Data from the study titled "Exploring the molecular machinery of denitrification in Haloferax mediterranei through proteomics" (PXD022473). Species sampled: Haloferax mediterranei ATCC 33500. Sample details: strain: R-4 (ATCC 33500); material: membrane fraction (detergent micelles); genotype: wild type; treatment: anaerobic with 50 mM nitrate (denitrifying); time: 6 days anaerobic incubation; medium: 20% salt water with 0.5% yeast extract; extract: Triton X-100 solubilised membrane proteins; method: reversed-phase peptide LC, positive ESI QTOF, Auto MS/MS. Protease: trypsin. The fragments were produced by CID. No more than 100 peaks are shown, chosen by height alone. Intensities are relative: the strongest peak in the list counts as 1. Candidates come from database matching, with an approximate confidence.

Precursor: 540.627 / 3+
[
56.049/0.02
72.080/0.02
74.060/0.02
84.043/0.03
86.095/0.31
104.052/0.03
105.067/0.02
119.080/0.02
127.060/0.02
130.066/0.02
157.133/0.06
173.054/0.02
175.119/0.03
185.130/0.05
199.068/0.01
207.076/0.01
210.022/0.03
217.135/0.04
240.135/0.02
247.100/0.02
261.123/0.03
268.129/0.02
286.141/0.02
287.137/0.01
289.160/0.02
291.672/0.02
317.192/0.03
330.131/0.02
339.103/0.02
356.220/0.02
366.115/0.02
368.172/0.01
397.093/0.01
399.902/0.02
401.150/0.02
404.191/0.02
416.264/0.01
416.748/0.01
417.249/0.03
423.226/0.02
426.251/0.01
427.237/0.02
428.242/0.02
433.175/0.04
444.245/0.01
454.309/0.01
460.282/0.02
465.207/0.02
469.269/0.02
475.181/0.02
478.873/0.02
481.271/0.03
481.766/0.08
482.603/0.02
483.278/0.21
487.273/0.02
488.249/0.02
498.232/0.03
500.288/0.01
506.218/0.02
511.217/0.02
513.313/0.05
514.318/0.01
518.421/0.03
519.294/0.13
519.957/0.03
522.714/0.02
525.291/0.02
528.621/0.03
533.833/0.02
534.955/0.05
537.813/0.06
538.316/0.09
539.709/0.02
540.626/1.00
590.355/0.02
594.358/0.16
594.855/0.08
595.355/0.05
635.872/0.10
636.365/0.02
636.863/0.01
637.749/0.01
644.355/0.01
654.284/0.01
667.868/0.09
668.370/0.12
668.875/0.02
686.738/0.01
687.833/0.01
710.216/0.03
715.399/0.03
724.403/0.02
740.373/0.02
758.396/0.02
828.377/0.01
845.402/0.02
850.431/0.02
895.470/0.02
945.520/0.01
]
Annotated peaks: 86.095 (imm(L/I)) | 104.052 (imm(M)) | 173.054 (b2) | 175.119 (y1) | 268.129 (b3-H2O) | 286.141 (b3) | 291.672 (y5^2) | 356.220 (int LLE) | 416.748 (y7^2) | 426.251 (y4) | 433.175 (b4) | 481.271 (y8^2) | 483.278 (y12^3) | 519.294 (precursor-CH4SO^3) | 534.955 (precursor-NH3^3) | 537.813 (y9^2) | 540.626 (precursor^3) | 594.358 (y10^2) | 594.855 (y10^2 iso1) | 595.355 (y10^2 iso2) | 635.872 (y11-CH4SO^2) | 667.868 (y11^2) | 668.370 (y11^2 iso1) | 668.875 (y11^2 iso2) | 715.399 (y12-H2O^2) | 724.403 (y12^2)
Best candidate: GDIM[Oxidation]LLEIHRPGPR, very high, 99%
Calculated mass: 1618.8613 Da
Order not shown by the fragments: G1-D2, I8-H9, P11-P13
Probable second peptide in the scan: TC[Carbamidomethyl]LIANTSNMPVAAR [z=3] - 317.192 (y3) | 416.264 (y4) | 513.313 (y5) | 644.355 (y6) | 758.396 (y7)